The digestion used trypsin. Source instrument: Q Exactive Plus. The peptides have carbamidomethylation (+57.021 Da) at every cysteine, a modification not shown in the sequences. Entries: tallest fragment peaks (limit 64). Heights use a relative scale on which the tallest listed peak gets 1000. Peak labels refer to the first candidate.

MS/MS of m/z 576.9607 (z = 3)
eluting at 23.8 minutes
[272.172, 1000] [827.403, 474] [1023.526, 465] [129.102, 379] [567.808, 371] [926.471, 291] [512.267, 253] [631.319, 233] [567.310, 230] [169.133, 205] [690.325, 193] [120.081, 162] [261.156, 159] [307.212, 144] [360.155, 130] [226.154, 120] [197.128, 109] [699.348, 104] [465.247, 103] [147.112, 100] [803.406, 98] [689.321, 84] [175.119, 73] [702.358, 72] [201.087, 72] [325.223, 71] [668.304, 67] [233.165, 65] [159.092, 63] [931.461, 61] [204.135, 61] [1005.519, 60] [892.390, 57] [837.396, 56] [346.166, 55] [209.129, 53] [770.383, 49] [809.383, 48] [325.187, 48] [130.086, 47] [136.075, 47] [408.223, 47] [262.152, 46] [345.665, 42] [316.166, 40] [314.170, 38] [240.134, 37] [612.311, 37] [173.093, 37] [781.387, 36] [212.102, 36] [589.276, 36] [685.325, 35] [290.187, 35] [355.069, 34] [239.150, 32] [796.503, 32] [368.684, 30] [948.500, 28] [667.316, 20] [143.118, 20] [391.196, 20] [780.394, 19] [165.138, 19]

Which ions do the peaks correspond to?
175.119 y1 +R; 272.172 y2 +P; 631.319 y5 +PFD; 316.166 y5++; 702.358 y6 +A; 803.406 y7 +T; 931.461 y8 +Q; 685.325 b6; 926.471 b8 +LQ; 239.150 b2-H2O; 240.134 b2-NH3; 120.081 b2-H2O++; 667.316 b6-H2O; 668.304 b6-NH3; 780.394 b7-H2O; 781.387 b7-NH3; 391.196 b7-NH3++; 360.155 int PFD

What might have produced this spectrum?
QKDANQLQTAPFDPR
Reliability: 0.99
Other contenders: n/a

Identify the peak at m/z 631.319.
At m/z 631.319: y5, corresponding to the last 5 residues (PFDPR), charge 1+.

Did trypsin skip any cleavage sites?
1 left uncut: after K2.

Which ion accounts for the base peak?
Peak at m/z 272.172, assigned y2: the last 2 residues (PR), charge 1+.